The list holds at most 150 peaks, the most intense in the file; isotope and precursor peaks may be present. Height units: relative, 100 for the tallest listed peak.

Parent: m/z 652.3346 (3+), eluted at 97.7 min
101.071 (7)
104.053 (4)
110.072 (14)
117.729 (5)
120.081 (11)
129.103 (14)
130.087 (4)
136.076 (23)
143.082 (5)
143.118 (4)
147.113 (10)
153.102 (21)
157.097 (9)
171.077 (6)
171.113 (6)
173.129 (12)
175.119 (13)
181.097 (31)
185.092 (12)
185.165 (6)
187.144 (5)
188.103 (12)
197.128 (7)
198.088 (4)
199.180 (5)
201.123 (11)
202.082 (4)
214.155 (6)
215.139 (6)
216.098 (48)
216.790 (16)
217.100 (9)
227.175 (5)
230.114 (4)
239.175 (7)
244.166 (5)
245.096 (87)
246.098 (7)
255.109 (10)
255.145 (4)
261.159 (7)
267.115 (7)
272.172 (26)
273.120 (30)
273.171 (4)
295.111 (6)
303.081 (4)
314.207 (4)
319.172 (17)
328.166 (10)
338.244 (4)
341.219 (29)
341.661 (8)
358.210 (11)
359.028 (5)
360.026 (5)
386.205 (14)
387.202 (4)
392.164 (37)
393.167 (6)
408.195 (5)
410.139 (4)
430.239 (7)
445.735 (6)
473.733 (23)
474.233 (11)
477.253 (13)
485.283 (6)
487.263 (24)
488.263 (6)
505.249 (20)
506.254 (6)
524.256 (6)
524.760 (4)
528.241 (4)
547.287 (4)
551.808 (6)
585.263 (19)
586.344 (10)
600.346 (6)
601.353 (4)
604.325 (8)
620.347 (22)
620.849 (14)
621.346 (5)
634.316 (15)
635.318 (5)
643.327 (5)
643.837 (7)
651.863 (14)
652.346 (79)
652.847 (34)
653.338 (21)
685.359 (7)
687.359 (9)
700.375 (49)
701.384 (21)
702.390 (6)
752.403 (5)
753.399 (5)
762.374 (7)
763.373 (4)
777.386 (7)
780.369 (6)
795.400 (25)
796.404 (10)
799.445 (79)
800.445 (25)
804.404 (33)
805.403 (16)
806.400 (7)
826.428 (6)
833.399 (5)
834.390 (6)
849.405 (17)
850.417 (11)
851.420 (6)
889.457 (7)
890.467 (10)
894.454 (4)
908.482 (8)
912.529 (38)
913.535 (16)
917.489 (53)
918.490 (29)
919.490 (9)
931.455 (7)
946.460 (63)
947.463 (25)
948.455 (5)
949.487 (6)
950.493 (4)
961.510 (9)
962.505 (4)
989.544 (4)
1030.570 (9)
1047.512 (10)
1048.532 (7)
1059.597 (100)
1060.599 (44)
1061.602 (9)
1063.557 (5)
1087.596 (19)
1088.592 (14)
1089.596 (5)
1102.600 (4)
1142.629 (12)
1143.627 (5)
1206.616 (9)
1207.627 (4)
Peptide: SPSGGAAGPLLTPSQSLDGSR
Confidence: 99%
Mods: none
Molecular formula: C81H135N25O31
Calculated monoisotopic mass: 1953.9756 Da
Backbone bonds with an ion: 12 of 20
Source protein: BTB/POZ domain-containing protein KCTD12 (KCTD12, Q96CX2)
Location: 185-205
Peaks accounted for:
  101.071 imm(Q)
  157.097 a2
  175.119 y1
  185.092 b2
  319.172 y3
  473.733 y9^2
  474.233 y9^2+i
  524.256 y10^2
  524.760 y10^2+i
  528.241 b7
  547.287 y5
  585.263 b8
  634.316 y6
  635.318 y6+i
  762.374 y7
  763.373 y7+i
  777.386 b10-H2O
  795.400 b10
  796.404 b10+i
  849.405 y8
  890.467 b11-H2O
  908.482 b11
  946.460 y9
  947.463 y9+i
  1047.512 y10
Probable second peptide in the scan: PM(ox)FIVNTNVPR [z=2] - b2 245.096, y2 272.172, b3 392.164, y4 485.283, b4 505.249, y6 700.375, y7 799.445, y8 912.529, y9 1059.597

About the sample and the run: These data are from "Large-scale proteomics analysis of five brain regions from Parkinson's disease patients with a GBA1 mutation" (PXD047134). The sample material stems from Homo sapiens. Protease used: trypsin. Measured on Q Exactive HF (HCD).